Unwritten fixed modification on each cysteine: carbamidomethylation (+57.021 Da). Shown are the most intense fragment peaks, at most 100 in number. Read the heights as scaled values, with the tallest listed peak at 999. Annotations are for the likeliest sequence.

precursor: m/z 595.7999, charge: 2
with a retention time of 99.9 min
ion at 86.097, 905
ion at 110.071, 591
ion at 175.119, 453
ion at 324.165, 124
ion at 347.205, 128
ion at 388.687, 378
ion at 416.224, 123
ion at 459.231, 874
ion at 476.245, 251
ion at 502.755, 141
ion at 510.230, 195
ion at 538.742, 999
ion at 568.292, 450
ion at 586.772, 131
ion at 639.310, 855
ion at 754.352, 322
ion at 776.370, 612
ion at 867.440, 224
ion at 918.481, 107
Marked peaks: [(175.12, "y1+ +R"), (754.35, "y6+"), (867.44, "y7+ +L"), (502.76, "y8++ +H"), (324.17, "b3+ +VSH"), (568.29, "b5+ +LM"), (86.10, "L/I immonium"), (110.07, "H immonium")]
Plausible peptides:
1. VSHLMTAFER	very high
Theoretical neutral mass: 1189.5914 Da
Precursor error: -5.1 ppm
Explained intensity: 41%
Cleavages seen: 5 of 9
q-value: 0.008
Protein match: Antitoxin of the type II toxin-antitoxin MqsRA system and DNA-binding transcriptional repressor (mqsA, Q88F94)
Position in protein: 53-62
Organism: Pseudomonas putida
Neutral mass: 1189.585 Da
Order not shown by the fragments: V1-S2, T6-E9

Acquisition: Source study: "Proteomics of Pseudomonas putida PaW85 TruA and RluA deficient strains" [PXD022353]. The biological source of the sample is Pseudomonas putida KT2440. The sample: strain: PaW85 (KT2440 isogenic); material: whole cells; genotype: wild type; medium: M9 glucose + casamino acids; time: mid-log phase. Cleaved with trypsin. Analysis was carried out on LTQ Orbitrap XL.